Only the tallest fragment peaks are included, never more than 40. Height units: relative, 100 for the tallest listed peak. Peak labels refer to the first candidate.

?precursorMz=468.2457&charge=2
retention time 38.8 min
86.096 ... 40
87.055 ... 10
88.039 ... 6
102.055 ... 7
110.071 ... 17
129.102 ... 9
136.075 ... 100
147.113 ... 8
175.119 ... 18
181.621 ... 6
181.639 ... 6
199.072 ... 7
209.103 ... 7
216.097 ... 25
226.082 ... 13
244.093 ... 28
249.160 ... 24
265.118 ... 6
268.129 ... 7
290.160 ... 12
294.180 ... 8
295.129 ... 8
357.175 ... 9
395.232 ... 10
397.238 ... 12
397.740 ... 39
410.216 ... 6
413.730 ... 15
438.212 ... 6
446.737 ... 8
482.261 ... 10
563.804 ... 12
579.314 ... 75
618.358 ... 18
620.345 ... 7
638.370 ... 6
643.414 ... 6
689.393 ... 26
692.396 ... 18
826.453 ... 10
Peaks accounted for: 579.31 = y5, 86.10 = immonium L/I, 244.09 = b2, 216.10 = a2, 692.40 = y6, 226.08 = b2-H2O, 290.16 = y5 2+, 482.26 = y4, 395.23 = y3, 87.06 = a1, 357.18 = b3, 129.10 = y1-H2O, 147.11 = y1, 294.18 = y2, 102.06 = immonium E
Best candidate: NELPSTFK
Confidence: high
Error: +0.9 ppm; Share of listed intensity explained: 42%; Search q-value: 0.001; Order not fixed by the main ion series: N1-E2

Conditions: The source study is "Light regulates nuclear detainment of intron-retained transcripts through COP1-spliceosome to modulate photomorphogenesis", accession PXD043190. The sample derives from Arabidopsis thaliana. Proteins were proteolysed with trypsin. How were the spectra acquired? On Orbitrap Fusion, using HCD.